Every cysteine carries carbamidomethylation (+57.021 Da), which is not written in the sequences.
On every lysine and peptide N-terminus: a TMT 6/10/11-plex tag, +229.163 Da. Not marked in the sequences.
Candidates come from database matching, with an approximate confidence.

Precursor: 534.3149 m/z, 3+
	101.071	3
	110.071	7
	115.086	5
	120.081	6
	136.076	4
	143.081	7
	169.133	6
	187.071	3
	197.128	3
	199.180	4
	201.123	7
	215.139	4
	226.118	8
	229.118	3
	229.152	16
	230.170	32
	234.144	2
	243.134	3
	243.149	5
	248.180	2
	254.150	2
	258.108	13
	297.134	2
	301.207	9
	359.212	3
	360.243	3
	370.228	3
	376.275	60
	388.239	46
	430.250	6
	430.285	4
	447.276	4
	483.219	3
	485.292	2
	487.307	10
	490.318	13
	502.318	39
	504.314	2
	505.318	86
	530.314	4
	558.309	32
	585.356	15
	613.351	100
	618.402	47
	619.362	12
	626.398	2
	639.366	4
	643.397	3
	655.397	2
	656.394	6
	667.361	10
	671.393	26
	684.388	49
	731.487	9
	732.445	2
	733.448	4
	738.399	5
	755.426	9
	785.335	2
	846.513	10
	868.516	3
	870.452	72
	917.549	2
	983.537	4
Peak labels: y1 at 376.275, y2 at 505.318, y3 at 618.402, y4 at 731.487, y5 at 846.513, y6 at 917.549, b1 at 301.207, b2 at 388.239, b3 at 485.292, b4 at 613.351, b5 at 684.388, b6 at 755.426, b7 at 870.452, b8 at 983.537, y2-H2O at 487.307, b2-H2O at 370.228, b5-NH3 at 667.361, b6-NH3 at 738.399, a2 at 360.243, a4 at 585.356, a5 at 656.394, int. AA-CO at 115.086, int. AA at 143.081, int. AD at 187.071, int. DL-CO at 201.123, int. LE-CO at 215.139, int. PQ at 226.118, int. DL at 229.118, int. LE at 243.134, int. AAD at 258.108, int. PQAAD at 483.219, imm(Q) at 101.071, tag ion at 230.170
Best hit: ASPQAADLLEK, secure, 99%
PTMs: only the fixed ones
Formula: C65[13C]8H123N15[15N]2O22
Theoretical neutral mass: 1599.9238 Da
Mass error: -0.6 ppm
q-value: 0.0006
Source protein: Mitogen-activated protein kinase 13 (MAPK13, O15264)
Protein positions: 277-287
Protein's organism: Homo sapiens

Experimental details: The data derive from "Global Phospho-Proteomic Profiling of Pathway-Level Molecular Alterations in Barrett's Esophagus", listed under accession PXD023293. Derived from Homo sapiens. Sample details: material: esophageal biopsy; multiplexed: Barrett's esophagus, paired adjacent normal and non-Barrett's control biopsies. The digestion used trypsin. Spectra were acquired on Q Exactive HF-X. Note that fragments of known charge are reported as if singly charged.